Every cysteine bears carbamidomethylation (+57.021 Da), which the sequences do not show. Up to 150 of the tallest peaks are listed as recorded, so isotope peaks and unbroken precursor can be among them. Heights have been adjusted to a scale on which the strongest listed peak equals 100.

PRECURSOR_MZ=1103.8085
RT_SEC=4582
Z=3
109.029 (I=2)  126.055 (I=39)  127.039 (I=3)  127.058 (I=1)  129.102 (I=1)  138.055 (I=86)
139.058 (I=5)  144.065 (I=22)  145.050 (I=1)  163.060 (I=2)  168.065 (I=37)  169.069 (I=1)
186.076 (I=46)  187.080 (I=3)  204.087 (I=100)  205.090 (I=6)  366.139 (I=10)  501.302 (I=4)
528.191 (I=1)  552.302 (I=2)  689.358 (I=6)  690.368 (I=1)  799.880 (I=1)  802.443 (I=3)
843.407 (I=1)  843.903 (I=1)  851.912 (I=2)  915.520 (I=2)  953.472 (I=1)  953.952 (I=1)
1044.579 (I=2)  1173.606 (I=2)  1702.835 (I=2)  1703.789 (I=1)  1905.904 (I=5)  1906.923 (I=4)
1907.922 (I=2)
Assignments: 552.30 (y4+); 689.36 (y5+ +H); 802.44 (y6+ +L); 915.52 (y7+ +I); 1044.58 (y8+ +E); 1173.61 (y9+ +E); 129.10 (y1-H2O+); 138.06 (ox HexNAc fragment); 144.07 (ox HexNAc fragment); 168.07 (ox HexNAc-2H2O); 186.08 (ox HexNAc-H2O); 204.09 (ox HexNAc); 366.14 (ox HexHexNAc); 528.19 (ox Hex2HexNAc); 851.91 (Y0++); 953.47 (Y1++); 1702.84 (Y0+); 1905.90 (Y1+); 139.06 (ox HexNAc fragment isotope); 169.07 (ox HexNAc-2H2O isotope); 187.08 (ox HexNAc-H2O isotope); 205.09 (ox HexNAc isotope); 690.37 (y5+ isotope); 1906.92 (Y1+ isotope); 1907.92 (Y1+ 2nd isotope)
Peptide: DNATQEEILHYLEK with an N-glycan of about 1607 Da, composition not settled
Match probability: 90%
Neutral mass: 3308.404 Da

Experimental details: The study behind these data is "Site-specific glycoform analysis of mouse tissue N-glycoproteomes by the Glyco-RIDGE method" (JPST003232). Taxon: Mus musculus. Conditions of this sample: material: stomach. The protein sample was treated with trypsin for digestion. Mass spectrometer: LTQ Orbitrap Velos.